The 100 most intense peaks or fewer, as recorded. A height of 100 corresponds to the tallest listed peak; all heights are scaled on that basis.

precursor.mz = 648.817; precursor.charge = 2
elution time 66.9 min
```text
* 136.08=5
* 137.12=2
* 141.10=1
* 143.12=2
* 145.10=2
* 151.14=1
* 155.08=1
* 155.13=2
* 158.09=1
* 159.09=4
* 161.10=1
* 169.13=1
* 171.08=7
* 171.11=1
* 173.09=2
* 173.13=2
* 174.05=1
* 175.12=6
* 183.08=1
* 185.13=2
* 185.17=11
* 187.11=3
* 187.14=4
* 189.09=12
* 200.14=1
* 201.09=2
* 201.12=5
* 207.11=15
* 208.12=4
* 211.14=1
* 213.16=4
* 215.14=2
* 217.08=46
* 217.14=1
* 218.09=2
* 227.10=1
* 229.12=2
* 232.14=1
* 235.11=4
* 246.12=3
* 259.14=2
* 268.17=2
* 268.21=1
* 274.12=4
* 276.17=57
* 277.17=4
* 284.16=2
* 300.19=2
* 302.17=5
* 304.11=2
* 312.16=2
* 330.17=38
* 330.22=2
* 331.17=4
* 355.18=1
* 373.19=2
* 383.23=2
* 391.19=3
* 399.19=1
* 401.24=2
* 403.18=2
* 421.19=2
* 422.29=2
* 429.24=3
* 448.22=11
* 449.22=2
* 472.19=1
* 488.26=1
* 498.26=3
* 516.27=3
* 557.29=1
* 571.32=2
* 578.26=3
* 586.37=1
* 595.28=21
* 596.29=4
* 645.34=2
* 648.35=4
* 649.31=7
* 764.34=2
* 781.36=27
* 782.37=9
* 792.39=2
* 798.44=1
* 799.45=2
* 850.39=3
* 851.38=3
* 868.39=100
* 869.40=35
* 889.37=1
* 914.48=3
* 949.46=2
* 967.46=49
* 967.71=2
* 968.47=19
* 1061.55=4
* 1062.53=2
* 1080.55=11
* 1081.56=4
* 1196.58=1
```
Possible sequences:
1) TDIVSWFGDTR: 0.99
Mods: none
Molecular formula: C58H85N15O19
Monoisotopic mass: 1295.6146 Da
Share of listed intensity explained: 80%
Backbone bonds with an ion: 9 of 10
Source protein: Zinc fingers and homeoboxes protein 1 (ZHX1, Q9UKY1)
Location: 702-712
Organism: Homo sapiens
Order taken from the database: T1-D2
Interpreted peaks: 175.12 y1 | 276.17 y2 | 391.19 y3 | 448.22 y4 | 595.28 y5 | 781.36 y6 | 868.39 y7 | 967.46 y8 | 1080.55 y9 | 217.08 b2 | 330.17 b3 | 429.24 b4 | 516.27 b5 | 158.09 y1-NH3 | 259.14 y2-NH3 | 578.26 y5-NH3 | 764.34 y6-NH3 | 850.39 y7-H2O | 949.46 y8-H2O | 1062.53 y9-H2O | 312.16 b3-H2O | 498.26 b5-H2O | 189.09 a2 | 302.17 a3 | 401.24 a4 | 185.17 internal IV-CO | 187.11 internal VS | 201.12 internal DI-CO | 213.16 internal IV | 229.12 internal DI | 246.12 internal SW-CO | 274.12 internal SW | 300.19 internal IVS | 421.19 internal SWF | 159.09 imm. W | 218.09 b2 M+1 | 277.17 y2 M+1 | 331.17 b3 M+1 | 449.22 y4 M+1 | 596.29 y5 M+1 | 782.37 y6 M+1 | 869.40 y7 M+1 | 968.47 y8 M+1

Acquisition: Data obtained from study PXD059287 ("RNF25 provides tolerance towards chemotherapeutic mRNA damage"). organism=Homo sapiens. SILAC HAP1 lysates (RIPA, 500 mM NaCl, sonication) pooled 1:1:1, acetone precipitated, trypsin digested; diGly antibody or TiO2 enrichment, SCX fractionation, StageTips; nanoLC C18 55 cm, DDA top15 HCD on Orbitrap. Conditions of this sample: strain: HAP1; material: cells; dose: 5 µM; time: 4 hours; extract: diGly (ubiquitin remnant) peptide enrichment. The protease used was trypsin. Fragmentation by HCD; spectra measured on Q Exactive Plus.